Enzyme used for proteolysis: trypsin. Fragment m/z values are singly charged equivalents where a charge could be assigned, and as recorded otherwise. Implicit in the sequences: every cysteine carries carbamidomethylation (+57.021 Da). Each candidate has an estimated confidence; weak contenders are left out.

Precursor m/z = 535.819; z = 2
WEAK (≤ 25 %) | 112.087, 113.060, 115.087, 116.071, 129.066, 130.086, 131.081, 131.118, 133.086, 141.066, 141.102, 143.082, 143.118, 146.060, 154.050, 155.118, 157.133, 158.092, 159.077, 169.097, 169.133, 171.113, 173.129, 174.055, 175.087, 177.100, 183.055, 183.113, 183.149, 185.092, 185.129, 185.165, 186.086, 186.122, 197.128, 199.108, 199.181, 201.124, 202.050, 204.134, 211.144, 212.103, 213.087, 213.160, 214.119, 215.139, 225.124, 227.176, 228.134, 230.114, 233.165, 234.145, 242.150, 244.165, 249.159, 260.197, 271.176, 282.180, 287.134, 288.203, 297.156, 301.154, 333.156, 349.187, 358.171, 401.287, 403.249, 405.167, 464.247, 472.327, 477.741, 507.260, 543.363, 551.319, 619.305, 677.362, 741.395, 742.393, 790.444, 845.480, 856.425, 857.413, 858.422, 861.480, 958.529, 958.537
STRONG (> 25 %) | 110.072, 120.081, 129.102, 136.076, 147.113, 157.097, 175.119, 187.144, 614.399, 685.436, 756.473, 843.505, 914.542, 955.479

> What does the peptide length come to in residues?
12 amino acid residues.

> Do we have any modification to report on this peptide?
Nope.

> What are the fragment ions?
175.12 y1 +R | 288.20 y2 +L | 401.29 y3 +L | 472.33 y4 +A | 543.36 y5 +A | 614.40 y6 +A | 685.44 y7 +A | 756.47 y8 +A | 843.51 y9 +S | 914.54 y10 +A | 157.10 b2 +GV | 228.13 b3 +A | 158.09 y1-NH3 | 271.18 y2-NH3 | 297.16 b4-H2O | 129.10 a2 | 212.10 int(ASA-H2O) | 214.12 int(AAA) | 230.11 int(ASA) | 112.09 R-NH3 immonium

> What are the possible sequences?
1) GVASAAAAALLR, probability 99%

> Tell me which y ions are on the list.
y1, y2, y3, y4, y5, y6, y7, y8, y9 and y10.